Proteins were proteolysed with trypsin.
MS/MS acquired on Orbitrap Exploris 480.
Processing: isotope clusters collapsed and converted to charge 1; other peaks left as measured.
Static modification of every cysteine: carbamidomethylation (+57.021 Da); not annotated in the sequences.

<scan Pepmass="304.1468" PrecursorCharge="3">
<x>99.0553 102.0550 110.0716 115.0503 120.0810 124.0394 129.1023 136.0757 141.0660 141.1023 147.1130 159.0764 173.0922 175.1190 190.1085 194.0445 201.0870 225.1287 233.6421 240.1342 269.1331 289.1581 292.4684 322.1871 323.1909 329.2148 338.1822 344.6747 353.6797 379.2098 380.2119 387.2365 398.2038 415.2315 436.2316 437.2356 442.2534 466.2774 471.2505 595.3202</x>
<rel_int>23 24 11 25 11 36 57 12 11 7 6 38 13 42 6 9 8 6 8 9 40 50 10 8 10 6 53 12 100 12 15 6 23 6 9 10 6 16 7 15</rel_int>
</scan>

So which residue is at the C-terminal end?
Arginine, i.e. R.

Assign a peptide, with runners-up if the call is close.
DAEEKYR
How sure: 99%

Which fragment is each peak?
  175.1190 y1
  338.1822 y2
  466.2774 y3
  233.6421 y3(2+)
  595.3202 y4
  398.2038 y6(2+)
  225.1287 y3-NH3(2+)
  289.1581 y4-H2O(2+)
  353.6797 y5-H2O(2+)
  159.0764 a2
  173.0922 internal AE-CO
  201.0870 internal AE
  102.0550 imm E
  136.0757 imm Y